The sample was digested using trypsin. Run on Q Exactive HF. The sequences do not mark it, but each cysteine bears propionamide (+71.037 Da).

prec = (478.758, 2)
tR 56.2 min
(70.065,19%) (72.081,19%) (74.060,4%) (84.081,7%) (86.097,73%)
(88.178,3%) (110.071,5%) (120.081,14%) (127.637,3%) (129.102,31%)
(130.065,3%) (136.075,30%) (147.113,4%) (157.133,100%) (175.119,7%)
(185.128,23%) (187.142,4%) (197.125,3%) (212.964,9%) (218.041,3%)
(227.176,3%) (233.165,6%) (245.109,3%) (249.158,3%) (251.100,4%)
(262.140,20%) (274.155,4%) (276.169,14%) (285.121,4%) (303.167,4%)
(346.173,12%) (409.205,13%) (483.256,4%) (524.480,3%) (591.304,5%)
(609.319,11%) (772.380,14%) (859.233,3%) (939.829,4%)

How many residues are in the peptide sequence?
8 residues.

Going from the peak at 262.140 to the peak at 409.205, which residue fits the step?
The residue mass of phenylalanine (F) is 147.068, which matches the gap of 147.065.

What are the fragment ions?
262.140 y2 | 409.205 y3 | 609.319 y5 | 772.380 y6 | 185.128 b2 | 245.109 y2-NH3 | 591.304 y5-H2O | 157.133 a2 | 251.100 internal-YS | 276.169 internal-FK | 84.081 Imm-K-NH3 | 86.097 Imm-L/I | 120.081 Imm-F | 136.075 Imm-Y

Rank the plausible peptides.
AIYSLFKD
Confidence: 0.95
Other candidates: none

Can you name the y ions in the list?
y2, y3, y5 and y6.

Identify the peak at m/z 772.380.
m/z 772.380, ion y6, the last 6 residues (YSLFKD), charge 1+.

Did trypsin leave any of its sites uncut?
Yes, 1: after K7.